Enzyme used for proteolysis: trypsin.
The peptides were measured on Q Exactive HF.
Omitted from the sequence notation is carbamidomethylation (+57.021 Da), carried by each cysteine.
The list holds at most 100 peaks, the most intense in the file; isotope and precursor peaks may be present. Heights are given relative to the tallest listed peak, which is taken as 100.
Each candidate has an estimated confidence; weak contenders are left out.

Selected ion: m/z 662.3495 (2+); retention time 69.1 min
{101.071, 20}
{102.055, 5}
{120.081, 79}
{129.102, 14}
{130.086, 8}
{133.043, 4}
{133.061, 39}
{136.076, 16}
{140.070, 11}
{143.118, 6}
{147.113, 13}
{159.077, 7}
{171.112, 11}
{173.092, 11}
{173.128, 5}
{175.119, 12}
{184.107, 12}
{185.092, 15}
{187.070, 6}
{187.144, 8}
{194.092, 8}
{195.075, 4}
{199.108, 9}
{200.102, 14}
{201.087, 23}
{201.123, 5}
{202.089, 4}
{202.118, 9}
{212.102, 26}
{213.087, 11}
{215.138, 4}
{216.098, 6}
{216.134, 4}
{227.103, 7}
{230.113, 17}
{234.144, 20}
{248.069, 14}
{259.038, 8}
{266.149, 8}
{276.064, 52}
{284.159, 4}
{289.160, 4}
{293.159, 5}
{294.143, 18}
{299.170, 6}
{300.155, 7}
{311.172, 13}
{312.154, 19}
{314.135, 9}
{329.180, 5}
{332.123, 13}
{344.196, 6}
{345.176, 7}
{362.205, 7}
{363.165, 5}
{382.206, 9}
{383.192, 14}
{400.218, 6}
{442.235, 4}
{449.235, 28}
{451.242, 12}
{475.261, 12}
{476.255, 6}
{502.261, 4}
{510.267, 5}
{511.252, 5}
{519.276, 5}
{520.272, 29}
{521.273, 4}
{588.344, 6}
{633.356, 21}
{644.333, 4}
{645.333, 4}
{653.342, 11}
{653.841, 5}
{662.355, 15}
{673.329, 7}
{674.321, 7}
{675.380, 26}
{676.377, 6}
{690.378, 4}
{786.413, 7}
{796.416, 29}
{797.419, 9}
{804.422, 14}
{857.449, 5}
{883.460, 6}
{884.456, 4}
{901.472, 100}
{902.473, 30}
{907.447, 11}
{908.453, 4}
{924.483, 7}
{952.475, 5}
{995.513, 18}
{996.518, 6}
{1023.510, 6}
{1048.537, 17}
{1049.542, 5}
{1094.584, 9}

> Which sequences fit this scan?
QTVAQYLASQSK, probability 99%

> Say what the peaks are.
796.416: y7 | 520.272: y5 | 449.235: y4 | 212.102: b2-H2O | 633.356: y6 | 234.144: y2 | 101.071: a1 | 312.154: b3-NH3 | 995.513: y9 | 230.113: b2 | 136.076: imm. Y | 662.355: prec 2+ | 129.102: y1-H2O | 383.192: b4-NH3 | 804.422: b7 | 311.172: b3-H2O | 147.113: y1 | 213.087: b2-NH3 | 907.447: y8-NH3 | 653.342: prec-H2O 2+ | 1094.584: y10 | 797.419: y7 isotope | 382.206: b4-H2O | 202.118: a2 | 130.086: y1-NH3 | 345.176: y3-NH3 | 362.205: y3 | 786.413: b7-H2O | 673.329: b6-H2O | 924.483: y8 | 996.518: y9 isotope | 344.196: y3-H2O | 400.218: b4 | 476.255: int(AQYL) | 299.170: int(VAQ) | 510.267: b5-H2O | 511.252: b5-NH3 | 363.165: int(AQY) | 857.449: b8-H2O | 329.180: b3 | 653.841: prec-H2O 2+ isotope | 908.453: y8-NH3 isotope | 216.134: y2-H2O | 502.261: y5-H2O | 521.273: y5 isotope
Looks chimeric with: DCFPESLSVNR [z=2] - 175.119: y1 | 276.064: b2 | 289.160: y2 | 475.261: y4 | 588.344: y5 | 675.380: y6 | 901.472: y8 | 1048.537: y9